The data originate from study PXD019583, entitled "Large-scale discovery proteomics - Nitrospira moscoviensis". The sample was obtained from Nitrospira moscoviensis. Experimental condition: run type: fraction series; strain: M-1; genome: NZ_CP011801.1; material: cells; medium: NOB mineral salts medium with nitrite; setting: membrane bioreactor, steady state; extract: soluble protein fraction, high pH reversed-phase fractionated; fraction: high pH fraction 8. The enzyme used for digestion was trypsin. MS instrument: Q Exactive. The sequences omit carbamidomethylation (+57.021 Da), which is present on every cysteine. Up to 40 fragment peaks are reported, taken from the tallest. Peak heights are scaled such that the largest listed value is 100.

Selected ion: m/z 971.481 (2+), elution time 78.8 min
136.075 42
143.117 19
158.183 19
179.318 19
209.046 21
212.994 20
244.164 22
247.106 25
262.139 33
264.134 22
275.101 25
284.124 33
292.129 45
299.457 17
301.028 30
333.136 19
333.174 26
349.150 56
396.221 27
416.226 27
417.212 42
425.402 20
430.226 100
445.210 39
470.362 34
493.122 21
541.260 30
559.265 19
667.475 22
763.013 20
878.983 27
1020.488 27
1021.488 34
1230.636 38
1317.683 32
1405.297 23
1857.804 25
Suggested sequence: QYGIYSPIGQLYEPADK
Probability: 99%
Calculated mass: 1940.9520 Da
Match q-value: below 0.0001
Species: Nitrospira moscoviensis
Precursor neutral mass: 1940.947 Da
Stretches of unproven order: Q1-Y2, I4-Y5, P7-I8, G9-Y12, D16-K17
Peak identities:
136.075 42 imm Y
143.117 19 n/a
158.183 19 n/a
179.318 19 n/a
209.046 21 n/a
212.994 20 n/a
244.164 22 n/a
247.106 25 n/a
262.139 33 y2
264.134 22 a2
275.101 25 b2-NH3
284.124 33 internal PAD
292.129 45 b2
299.457 17 n/a
301.028 30 n/a
333.136 19 n/a
333.174 26 y3
349.150 56 b3
396.221 27 internal PIGQ
416.226 27 n/a
417.212 42 n/a
425.402 20 n/a
430.226 100 y4
445.210 39 b4-NH3
470.362 34 n/a
493.122 21 n/a
541.260 30 y5-H2O
559.265 19 y5
667.475 22 n/a
763.013 20 n/a
878.983 27 n/a
1020.488 27 y9
1021.488 34 n/a
1230.636 38 y11
1317.683 32 y12
1405.297 23 n/a
1857.804 25 n/a